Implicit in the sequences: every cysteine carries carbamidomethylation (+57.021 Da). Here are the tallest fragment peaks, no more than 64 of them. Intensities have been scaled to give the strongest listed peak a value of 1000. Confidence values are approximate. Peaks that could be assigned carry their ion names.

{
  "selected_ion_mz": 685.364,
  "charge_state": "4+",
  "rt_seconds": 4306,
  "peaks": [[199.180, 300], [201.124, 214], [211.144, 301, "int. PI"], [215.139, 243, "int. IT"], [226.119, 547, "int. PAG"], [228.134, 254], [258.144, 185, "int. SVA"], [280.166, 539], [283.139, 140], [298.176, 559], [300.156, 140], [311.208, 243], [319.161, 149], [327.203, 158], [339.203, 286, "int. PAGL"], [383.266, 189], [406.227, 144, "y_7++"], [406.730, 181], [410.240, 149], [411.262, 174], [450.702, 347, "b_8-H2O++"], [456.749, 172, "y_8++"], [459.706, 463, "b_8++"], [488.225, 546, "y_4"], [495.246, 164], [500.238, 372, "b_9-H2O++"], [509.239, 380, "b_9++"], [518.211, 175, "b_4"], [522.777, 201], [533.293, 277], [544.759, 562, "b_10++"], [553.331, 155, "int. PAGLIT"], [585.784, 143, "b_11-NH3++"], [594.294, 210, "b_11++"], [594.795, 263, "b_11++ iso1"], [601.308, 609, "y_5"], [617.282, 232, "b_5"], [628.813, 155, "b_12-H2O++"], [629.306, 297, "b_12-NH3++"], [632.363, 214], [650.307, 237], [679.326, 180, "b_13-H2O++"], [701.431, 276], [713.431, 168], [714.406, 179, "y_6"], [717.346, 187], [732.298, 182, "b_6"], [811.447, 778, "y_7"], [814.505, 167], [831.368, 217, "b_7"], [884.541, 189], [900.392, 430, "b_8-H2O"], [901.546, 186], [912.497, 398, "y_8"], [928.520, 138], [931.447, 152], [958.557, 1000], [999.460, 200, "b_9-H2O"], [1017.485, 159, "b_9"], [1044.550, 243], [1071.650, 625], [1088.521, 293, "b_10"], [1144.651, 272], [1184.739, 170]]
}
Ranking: {"ENHHVDVSVAVSTPAGLITPIIFNAH": "almost certain, 99%"}
PTMs: none
Chemical formula: C123H192N34O37
Calculated mass: 2737.4188 Da
Bond coverage: 13 of 25
Observed mass: 2737.427 Da
Peptide ends: one end was not made by the enzyme

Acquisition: The peptides result from digestion with trypsin. Fragmentation type: HCD.